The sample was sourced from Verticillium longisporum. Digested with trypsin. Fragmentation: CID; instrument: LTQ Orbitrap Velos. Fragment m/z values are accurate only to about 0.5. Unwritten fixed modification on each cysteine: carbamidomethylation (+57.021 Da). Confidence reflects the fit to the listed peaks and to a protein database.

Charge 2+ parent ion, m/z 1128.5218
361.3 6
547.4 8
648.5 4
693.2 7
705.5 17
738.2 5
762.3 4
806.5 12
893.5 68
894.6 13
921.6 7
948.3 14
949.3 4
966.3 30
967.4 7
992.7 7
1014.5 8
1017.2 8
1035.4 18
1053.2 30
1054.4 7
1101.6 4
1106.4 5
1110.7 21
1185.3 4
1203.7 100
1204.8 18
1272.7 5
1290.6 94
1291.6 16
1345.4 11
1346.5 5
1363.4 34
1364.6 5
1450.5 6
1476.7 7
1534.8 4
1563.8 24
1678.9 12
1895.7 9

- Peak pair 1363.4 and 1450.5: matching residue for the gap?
  They sit 87.1 apart, and that matches serine (S) (residue mass 87.0).

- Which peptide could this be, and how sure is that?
  LDWYDSWSPNVSTGTWSVR
Confidence: 0.99

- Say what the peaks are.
  y3 361.3, y4 547.4, y5 648.5, y6 705.5, y7 806.5, y8 893.5, y9 992.7, y10 1106.4, y11 1203.7, y12 1290.6, y13 1476.7, y14 1563.8, y15 1678.9, y16^2+ 921.6, y17^2+ 1014.5, b5 693.2, b7 966.3, b8 1053.2, b11 1363.4, b12 1450.5, b16 1895.7, y12-H2O 1272.7, b6-H2O 762.3, b7-H2O 948.3, b8-H2O 1035.4, b11-H2O 1345.4, b13-NH3 1534.8, y8 isotope 894.6, b7-H2O isotope 949.3, b7 isotope 967.4, b8 isotope 1054.4, y11 isotope 1204.8, y12 isotope 1291.6, b11 isotope 1364.6